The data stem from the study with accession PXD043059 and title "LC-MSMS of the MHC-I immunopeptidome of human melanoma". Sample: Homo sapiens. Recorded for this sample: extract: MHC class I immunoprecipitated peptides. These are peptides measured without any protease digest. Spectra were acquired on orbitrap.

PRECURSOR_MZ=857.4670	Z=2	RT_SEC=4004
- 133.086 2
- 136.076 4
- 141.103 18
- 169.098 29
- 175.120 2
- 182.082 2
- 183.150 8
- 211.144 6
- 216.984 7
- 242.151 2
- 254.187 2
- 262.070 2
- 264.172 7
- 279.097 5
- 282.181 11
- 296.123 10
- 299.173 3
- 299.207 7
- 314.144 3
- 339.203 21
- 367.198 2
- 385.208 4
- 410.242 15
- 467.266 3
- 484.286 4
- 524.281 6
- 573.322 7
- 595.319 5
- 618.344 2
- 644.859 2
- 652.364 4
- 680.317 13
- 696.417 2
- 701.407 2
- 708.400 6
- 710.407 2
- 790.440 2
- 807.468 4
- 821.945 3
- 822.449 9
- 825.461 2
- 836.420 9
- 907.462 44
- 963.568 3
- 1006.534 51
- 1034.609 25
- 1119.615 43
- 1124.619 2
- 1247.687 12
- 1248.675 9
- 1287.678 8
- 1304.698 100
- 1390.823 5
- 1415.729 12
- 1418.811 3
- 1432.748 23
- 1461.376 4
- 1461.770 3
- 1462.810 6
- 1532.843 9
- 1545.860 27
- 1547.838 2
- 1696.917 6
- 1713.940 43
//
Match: APLQGQLVARPSSINY
ID confidence: 99%
Modifications: none; Formula: C76H124N22O23; Mass error: -0.9 ppm; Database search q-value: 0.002; Taxon: Homo sapiens
Fragment matches: 182.082 = y1 +Y, 296.123 = y2 +N, 680.317 = y6, 836.420 = y7 +R, 907.462 = y8 +A, 1006.534 = y9 +V, 1119.615 = y10 +L, 1247.687 = y11 +Q, 1304.698 = y12 +G, 1432.748 = y13 +Q, 1545.860 = y14 +L, 821.945 = y15++ +P, 169.098 = b2 +AP, 282.181 = b3 +L, 410.242 = b4 +Q, 467.266 = b5 +G, 595.319 = b6 +Q, 708.400 = b7 +L, 807.468 = b8 +V, 1034.609 = b10 +AR, 1418.811 = b14, 1532.843 = b15 +N, 279.097 = y2-NH3, 1287.678 = y12-NH3, 1415.729 = y13-NH3, 264.172 = b3-H2O, 790.440 = b8-NH3, 644.859 = b13-NH3++, 701.407 = b14-NH3++, 141.103 = a2, 254.187 = a3, 1390.823 = a14, 183.150 = PL-CO internal, 211.144 = PL internal, 242.151 = LQ internal, 299.173 = LQG internal, 314.144 = QGQ internal, 339.203 = PLQ internal, 385.208 = PSSI internal, 524.281 = PLQGQ internal, 136.076 = Imm-Y